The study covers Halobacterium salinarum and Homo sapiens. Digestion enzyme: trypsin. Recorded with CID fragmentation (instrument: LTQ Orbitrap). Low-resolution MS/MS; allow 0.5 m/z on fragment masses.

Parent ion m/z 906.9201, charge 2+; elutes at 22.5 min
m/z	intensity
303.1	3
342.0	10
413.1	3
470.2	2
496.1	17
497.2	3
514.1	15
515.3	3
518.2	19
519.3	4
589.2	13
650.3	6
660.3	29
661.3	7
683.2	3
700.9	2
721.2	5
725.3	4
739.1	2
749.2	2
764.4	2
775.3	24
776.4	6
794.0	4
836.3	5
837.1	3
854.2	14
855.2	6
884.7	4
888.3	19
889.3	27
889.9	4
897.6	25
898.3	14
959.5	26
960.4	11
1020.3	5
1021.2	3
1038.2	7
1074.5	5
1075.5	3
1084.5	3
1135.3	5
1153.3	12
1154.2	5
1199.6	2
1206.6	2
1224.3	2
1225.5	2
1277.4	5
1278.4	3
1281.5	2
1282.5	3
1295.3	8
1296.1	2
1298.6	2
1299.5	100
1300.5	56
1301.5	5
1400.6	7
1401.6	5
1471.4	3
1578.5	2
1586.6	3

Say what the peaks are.
303.1 y2 +QR; 518.2 y4 +SQ; 589.2 y5 +A; 660.3 y6 +A; 775.3 y7 +D; 888.3 y8 +I; 959.5 y9 +A; 1074.5 y10 +D; 1299.5 y12 +PQ; 650.3 y12^2+; 1400.6 y13 +T; 700.9 y13^2+; 1586.6 y15 +DA; 794.0 y15^2+; 342.0 b3 +PED; 413.1 b4 +A; 514.1 b5 +T; 739.1 b7 +PQ; 854.2 b8 +D; 1038.2 b10 +AI; 1153.3 b11 +D; 1224.3 b12 +A; 1281.5 y12-H2O; 1282.5 y12-NH3; 496.1 b5-H2O; 721.2 b7-H2O; 836.3 b8-H2O; 1020.3 b10-H2O; 1277.4 b13-H2O; 897.6 prec-H2O^2+; 497.2 b5-H2O isotope; 519.3 y4 isotope; 661.3 y6 isotope; 776.4 y7 isotope; 855.2 b8 isotope; 960.4 y9 isotope; 1021.2 b10-H2O isotope; 1075.5 y10 isotope; 1154.2 b11 isotope; 1225.5 b12 isotope; 1300.5 y12 isotope; 1401.6 y13 isotope

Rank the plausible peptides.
{"PEDATPQDAIDAASQQR": 0.99}

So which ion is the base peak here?
The peak at m/z 1299.5 is assigned to y12, which represents the last 12 residues (PQDAIDAASQQR), charge 1+.